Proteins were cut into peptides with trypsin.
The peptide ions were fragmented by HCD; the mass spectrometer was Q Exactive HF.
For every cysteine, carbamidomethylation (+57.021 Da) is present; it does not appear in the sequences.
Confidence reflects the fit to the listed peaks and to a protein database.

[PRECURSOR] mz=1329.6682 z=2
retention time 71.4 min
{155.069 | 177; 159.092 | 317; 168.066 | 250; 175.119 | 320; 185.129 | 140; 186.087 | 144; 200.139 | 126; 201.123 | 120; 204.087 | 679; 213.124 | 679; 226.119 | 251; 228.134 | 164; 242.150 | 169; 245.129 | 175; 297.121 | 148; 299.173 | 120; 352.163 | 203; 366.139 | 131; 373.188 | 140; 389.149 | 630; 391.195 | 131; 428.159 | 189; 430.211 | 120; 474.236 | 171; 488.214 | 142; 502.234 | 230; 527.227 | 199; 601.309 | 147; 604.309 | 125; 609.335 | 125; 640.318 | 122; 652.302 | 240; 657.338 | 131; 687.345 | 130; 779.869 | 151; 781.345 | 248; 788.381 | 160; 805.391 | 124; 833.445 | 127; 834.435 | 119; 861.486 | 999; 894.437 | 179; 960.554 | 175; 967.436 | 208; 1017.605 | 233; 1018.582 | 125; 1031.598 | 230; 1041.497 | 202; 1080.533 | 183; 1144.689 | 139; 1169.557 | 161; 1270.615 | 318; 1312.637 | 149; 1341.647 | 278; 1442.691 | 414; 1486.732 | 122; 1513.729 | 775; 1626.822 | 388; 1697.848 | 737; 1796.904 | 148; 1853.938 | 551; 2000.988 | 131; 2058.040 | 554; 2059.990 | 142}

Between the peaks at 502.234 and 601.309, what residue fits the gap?
A difference of 99.075 is observed; it matches valine (V), residue mass 99.068.

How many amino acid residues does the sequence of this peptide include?
Its length is 24 residues.

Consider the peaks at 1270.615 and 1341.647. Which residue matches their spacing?
With a residue mass of 71.037, alanine (A) matches the gap of 71.032.

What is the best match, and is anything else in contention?
LCDLVGFGVAIATATQFIENFSER, near certain, 99%

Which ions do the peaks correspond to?
m/z 1513.729: y13
m/z 1697.848: y15
m/z 389.149: b3
m/z 2058.040: y19
m/z 1853.938: y17
m/z 1442.691: y12
m/z 1626.822: y14
m/z 175.119: y1
m/z 1270.615: y10
m/z 1341.647: y11
m/z 781.345: y6
m/z 652.302: y5
m/z 502.234: b4
m/z 1041.497: y8
m/z 894.437: y7
m/z 474.236: a4
m/z 228.134: GVA internal
m/z 1169.557: y9
m/z 1796.904: y16
m/z 601.309: b5
m/z 488.214: CDLV internal
m/z 373.188: y3-H2O
m/z 185.129: AI internal
m/z 2000.988: y18
m/z 391.195: y3
m/z 805.391: b7
m/z 640.318: b6-H2O

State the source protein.
Peroxisomal fatty acid beta-oxidation multifunctional protein MFP2 (MFP2, Q9ZPI5), residues 538 to 561; number of other genes with the same peptide: 2.